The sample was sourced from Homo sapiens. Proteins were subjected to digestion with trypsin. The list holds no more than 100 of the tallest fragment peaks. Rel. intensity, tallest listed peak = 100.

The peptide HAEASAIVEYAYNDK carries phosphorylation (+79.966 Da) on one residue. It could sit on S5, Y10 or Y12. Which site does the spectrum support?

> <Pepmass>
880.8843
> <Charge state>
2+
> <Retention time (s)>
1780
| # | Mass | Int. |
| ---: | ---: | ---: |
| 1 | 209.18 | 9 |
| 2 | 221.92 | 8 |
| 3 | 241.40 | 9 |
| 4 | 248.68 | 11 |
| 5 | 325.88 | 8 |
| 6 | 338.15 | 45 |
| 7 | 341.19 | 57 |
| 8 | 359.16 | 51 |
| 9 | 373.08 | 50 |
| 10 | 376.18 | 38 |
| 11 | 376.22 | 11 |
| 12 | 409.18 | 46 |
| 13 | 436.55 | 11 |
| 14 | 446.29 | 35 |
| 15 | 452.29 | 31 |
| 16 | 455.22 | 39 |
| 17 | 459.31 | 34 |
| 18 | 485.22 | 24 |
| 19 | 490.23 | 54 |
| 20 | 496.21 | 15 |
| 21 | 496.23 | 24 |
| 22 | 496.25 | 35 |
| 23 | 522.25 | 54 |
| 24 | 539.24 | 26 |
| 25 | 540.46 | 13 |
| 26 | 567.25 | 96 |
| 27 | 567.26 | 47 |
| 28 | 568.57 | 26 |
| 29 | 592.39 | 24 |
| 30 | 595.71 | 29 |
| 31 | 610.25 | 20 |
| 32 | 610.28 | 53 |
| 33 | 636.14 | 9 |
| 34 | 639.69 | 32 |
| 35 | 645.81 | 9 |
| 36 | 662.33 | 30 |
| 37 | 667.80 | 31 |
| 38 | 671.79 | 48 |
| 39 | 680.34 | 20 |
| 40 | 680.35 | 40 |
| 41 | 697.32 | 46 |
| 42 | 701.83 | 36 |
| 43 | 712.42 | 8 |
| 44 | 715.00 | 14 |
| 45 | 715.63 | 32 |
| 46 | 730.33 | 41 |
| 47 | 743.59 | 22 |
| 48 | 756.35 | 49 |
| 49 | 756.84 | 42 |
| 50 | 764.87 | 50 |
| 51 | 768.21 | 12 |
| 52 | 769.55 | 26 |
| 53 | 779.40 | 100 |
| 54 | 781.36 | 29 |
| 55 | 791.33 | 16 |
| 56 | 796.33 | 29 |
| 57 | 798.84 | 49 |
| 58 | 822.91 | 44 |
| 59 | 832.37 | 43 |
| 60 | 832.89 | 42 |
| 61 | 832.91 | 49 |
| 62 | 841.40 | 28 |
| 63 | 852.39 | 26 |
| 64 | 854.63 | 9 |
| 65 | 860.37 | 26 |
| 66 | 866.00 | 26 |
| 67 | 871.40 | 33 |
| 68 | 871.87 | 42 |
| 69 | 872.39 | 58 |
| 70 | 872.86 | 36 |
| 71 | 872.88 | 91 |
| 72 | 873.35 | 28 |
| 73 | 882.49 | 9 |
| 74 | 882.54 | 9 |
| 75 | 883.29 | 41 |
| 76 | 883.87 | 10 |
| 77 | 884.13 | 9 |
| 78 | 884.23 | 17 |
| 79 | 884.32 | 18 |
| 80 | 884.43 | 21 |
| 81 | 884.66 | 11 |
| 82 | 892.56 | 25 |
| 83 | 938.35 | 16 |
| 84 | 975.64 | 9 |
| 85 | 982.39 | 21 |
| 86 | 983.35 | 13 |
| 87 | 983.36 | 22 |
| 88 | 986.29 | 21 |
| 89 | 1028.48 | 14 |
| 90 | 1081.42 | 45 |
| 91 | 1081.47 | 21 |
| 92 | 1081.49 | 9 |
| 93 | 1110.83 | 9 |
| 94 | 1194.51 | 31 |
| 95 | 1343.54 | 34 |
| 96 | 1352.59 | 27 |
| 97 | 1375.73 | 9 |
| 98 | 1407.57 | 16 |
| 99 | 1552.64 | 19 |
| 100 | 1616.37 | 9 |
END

It is Y10, and not Y12, that fits y4 at 539.24 and y5 at 610.28. A fit to b6 at 567.25, b8 at 779.40 and y8 at 1081.42 is obtained with Y10 and not with S5. The modification is located at Y10, i.e. HAEASAIVEY[Phospho]AYNDK.

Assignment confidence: 0.99
Annotation: 338.15 = b3, 359.16 = y3-17, 376.18 = y3, 409.18 = b4, 496.21 = b5, 539.24 = y4, 567.25 = b6, 610.28 = y5, 662.33 = b7-18, 680.34 = b7, 779.40 = b8, 871.87 = prec-18^2+, 1081.42 = y8, 1194.51 = y9, 1352.59 = y11, 1552.64 = y13